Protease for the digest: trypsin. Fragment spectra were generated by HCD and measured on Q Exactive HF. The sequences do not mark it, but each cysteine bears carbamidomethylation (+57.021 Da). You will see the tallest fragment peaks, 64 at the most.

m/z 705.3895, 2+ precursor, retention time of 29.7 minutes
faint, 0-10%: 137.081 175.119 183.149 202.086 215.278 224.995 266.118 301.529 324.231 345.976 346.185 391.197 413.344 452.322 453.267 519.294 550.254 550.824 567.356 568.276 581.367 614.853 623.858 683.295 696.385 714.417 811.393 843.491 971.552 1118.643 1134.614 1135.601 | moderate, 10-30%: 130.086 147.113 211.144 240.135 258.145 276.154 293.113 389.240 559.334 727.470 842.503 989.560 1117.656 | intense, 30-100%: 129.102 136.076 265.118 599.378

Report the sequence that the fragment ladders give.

For the precursor at m/z 705.3895 in charge state 2+, the neutral mass is 1408.764 Da.

y-ion series, C-terminus onward, starting at 19.018 (water plus a proton):
y1 147.113: +128.095 = K
y2 276.154: +129.041 = E
y3 389.240: +113.086 = L/I
y5 599.378: +210.138 = possibly L/I + P (order not shown)
y6 727.470: +128.092 = K
y7 842.503: +115.033 = D
y8 989.560: +147.057 = F
y9 1117.656: +128.096 = K
MH+ - last y ion: 292.12 = possibly E + Y (order not shown)

b ions in order from the N-terminus, measured from a proton (1.007):
b2 293.113: +292.106 = possibly E + Y (order not shown)
b4 568.276: +275.163 = possibly F + K (order not shown)
b5 683.295: +115.019 = D
b6 811.393: +128.098 = K
b? 1134.614: +323.221 = an unassigned stretch
Going from the last b ion to the whole peptide (MH+ minus water): 257.15 = possibly E + K, or R + T (order not shown)

Reading, N- to C-terminus: [292.106]KFDK[210.138]LEK (unresolved stretches are given as masses). Leu and Ile weigh the same, so both are written L.

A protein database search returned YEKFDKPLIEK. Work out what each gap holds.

292.106 Da is YE, whose residues add up to 292.106.
210.138 Da is PL, whose residues add up to 210.137.
Total: 1408.760 Da calculated, 1408.764 Da from the precursor.

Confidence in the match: confident
Fragment assignments: 129.102: y1-H2O; 130.086: y1-NH3; 136.076: imm. Y; 137.081: imm. Y M+1; 147.113: y1; 183.149: int(PL-CO); 211.144: int(PL); 258.145: y2-H2O; 265.118: a2; 276.154: y2; 293.113: b2; 389.240: y3; 391.197: int(KFD); 452.322: int(KPLI); 453.267: int(PLIE); 519.294: int(KFDK); 550.824: y9-NH3 2+; 559.334: y9 2+; 568.276: b4; 581.367: y5-H2O; 599.378: y5; 614.853: y10-H2O 2+; 623.858: y10 2+; 683.295: b5; 696.385: precursor-H2O 2+; 727.470: y6; 811.393: b6; 842.503: y7; 971.552: y8-H2O; 989.560: y8; 1117.656: y9; 1134.614: b9